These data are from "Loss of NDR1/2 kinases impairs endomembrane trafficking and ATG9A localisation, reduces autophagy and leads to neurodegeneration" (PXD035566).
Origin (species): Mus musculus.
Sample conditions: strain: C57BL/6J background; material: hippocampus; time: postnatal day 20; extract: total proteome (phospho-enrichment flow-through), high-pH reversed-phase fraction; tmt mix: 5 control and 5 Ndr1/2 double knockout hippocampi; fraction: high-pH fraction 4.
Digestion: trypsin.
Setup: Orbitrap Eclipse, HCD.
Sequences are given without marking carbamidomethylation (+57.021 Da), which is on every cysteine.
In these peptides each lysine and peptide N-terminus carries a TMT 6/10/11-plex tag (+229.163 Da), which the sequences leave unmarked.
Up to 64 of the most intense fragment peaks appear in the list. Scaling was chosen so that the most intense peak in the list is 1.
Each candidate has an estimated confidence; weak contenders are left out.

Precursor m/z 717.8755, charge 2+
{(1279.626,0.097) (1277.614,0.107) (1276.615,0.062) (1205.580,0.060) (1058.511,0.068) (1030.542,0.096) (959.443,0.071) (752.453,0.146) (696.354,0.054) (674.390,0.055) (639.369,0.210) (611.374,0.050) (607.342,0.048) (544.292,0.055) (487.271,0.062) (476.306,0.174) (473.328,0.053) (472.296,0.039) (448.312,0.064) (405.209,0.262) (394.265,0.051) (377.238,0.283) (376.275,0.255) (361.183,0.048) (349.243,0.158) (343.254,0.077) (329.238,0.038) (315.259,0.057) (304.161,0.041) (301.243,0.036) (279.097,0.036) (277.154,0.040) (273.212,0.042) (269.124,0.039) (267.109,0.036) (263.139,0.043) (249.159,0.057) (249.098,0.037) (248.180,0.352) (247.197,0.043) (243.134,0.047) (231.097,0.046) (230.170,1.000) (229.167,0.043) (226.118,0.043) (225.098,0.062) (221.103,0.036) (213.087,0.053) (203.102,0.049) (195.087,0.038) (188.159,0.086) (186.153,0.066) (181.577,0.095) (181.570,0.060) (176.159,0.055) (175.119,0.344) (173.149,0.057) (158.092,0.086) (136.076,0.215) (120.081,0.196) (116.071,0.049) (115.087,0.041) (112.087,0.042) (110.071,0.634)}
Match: FVYLYDTER
How sure: 99%
Next best: none in contention
PTMs: only the fixed ones
Elemental formula: C65[13C]4H100N13[15N]O19
Monoisotopic mass: 1433.7394 Da
Bond coverage: 7 of 8
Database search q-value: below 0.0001
Protein's organism: Mus musculus
Residues whose order the peaks leave open: Y5-D6
Ion assignments: 112.087 = imm R-NH3; 120.081 = imm F; 136.076 = imm Y; 158.092 = y1-NH3; 175.119 = y1; 230.170 = intact tag; 304.161 = y2; 349.243 = a1; 377.238 = b1; 405.209 = y3; 448.312 = a2; 476.306 = b2; 611.374 = a3; 639.369 = b3; 752.453 = b4; 959.443 = y7; 1030.542 = b6; 1058.511 = y8